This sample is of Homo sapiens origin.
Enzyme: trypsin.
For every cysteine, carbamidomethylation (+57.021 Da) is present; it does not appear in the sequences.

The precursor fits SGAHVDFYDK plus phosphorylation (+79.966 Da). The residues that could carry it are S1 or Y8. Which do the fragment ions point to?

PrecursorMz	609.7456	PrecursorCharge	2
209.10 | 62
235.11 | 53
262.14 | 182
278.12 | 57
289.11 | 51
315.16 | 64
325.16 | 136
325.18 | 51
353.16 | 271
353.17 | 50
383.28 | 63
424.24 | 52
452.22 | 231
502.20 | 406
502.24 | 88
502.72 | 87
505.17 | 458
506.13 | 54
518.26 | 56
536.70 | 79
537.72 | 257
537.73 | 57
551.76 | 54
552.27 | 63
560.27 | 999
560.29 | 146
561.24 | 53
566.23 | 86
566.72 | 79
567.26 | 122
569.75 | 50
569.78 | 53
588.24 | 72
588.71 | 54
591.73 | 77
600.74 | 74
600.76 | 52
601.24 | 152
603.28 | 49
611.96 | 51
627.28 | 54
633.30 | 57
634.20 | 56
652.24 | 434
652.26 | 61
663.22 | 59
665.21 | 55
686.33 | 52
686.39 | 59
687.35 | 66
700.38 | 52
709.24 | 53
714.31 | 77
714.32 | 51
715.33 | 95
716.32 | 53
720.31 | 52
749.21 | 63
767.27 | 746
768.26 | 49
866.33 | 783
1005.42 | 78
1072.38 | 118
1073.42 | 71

On the basis of y3 at 505.17, y5 at 767.27 and y6 at 866.33, the site that fits is Y8, not S1. site: Y8 | peptide: SGAHVDFY(+79.97)DK.

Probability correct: 99%
Fragment matches:
mz,ion
209.10,internal-AH
262.14,y2
325.16,a4
353.16,b4
452.22,b5
502.20,y7++
505.17,y3
537.72,y8++
566.23,y9++
567.26,b6
600.74,p-H2O++
601.24,p-NH3++
652.24,y4
686.33,a7
714.32,b7
767.27,y5
866.33,y6
1072.38,b9